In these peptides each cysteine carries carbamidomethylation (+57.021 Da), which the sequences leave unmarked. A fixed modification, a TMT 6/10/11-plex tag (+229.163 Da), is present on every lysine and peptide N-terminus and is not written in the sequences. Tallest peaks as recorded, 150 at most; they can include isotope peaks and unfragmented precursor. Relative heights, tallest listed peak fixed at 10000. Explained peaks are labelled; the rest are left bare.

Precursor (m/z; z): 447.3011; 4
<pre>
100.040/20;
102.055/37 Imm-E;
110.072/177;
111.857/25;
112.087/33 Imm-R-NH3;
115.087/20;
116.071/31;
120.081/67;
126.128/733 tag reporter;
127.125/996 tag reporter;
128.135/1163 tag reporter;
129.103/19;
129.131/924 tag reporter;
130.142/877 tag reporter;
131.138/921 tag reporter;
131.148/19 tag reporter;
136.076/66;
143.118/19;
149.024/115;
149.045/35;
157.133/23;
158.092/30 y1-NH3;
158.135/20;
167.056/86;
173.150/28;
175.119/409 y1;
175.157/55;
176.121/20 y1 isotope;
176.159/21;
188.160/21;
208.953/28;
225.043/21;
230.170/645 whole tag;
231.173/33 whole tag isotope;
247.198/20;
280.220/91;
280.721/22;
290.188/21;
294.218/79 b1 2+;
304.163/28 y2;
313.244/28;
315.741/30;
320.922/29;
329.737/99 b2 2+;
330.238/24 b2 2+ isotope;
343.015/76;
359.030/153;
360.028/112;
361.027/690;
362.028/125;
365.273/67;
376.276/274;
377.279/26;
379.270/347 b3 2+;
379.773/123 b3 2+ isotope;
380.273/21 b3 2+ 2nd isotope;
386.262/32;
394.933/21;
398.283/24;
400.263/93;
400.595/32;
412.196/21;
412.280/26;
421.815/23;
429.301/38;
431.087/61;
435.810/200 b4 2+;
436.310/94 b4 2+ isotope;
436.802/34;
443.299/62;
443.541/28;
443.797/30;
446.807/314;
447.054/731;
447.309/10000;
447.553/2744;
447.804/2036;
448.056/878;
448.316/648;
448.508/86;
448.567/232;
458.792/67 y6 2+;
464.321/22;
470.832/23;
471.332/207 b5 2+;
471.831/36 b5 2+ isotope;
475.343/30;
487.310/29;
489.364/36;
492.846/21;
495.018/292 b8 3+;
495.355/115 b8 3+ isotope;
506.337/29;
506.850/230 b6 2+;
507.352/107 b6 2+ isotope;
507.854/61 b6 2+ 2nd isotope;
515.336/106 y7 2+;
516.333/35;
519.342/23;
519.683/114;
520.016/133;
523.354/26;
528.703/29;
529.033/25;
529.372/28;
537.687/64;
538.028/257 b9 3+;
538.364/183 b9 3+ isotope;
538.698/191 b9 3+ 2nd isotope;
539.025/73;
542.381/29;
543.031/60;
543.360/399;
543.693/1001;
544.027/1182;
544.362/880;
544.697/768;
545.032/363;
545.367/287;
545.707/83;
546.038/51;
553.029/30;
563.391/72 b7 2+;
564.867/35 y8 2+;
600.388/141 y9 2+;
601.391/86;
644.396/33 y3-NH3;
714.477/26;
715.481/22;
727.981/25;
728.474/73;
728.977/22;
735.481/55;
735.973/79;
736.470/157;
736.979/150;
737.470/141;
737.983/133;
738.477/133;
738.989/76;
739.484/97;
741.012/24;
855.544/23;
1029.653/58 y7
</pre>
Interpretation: KAVLAALKER
Assignment confidence: 0.99
Close rivals: none
Modified residues: only the fixed ones | Elemental formula: C73[13C]12H151N18[15N]3O19 | Precursor error: -3.1 ppm | Intensity explained: 26% | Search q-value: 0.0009 | From protein: Valine--tRNA ligase (Vars1, Q9Z1Q9) | Protein's organism: Mus musculus

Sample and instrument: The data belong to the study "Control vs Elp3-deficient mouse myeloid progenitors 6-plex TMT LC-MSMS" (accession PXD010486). The sample comes from Mus musculus. Recorded for this sample: material: bone marrow myeloid progenitor cells (Lineage- Sca1- Kit+); genotypes mixed: control (Elp3 floxed) and Elp3-deficient (Elp3 floxed vav-iCre), 3 each. Digestion of the proteins employed trypsin. These spectra were measured on Q Exactive.